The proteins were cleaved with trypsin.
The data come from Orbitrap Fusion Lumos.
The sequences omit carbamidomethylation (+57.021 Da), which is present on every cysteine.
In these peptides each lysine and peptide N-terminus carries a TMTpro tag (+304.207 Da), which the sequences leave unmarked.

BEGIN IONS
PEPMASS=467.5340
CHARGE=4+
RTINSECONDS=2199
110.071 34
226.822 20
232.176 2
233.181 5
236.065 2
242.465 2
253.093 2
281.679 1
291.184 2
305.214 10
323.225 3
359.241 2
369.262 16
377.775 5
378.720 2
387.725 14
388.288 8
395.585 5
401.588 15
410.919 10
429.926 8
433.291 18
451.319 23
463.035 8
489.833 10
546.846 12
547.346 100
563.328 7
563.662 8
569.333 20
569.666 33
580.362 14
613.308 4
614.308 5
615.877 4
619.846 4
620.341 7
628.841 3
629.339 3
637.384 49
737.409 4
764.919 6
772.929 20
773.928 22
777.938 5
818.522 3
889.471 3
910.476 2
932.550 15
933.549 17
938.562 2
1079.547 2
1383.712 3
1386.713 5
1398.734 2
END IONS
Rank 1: KQLDHGQ[+0.9840]K, firm
PTMs: deamidation on Q7; Calculated mass: 1866.1145 Da; Mass error: -4.1 ppm; Intensity explained: 53%
Labelled peaks: Imm-H at 110.071, int DH at 253.093, intact tag at 305.214, b1(2+) at 369.262, y4(2+) at 387.725, b5(3+) at 410.919, b6(3+) at 429.926, b2(2+) at 433.291, y1 at 451.319, prec-H2O(4+) at 463.035, b3(2+) at 489.833, b4(2+) at 547.346, y2 at 580.362, b5(2+) at 615.877, y3 at 637.384, y5 at 889.471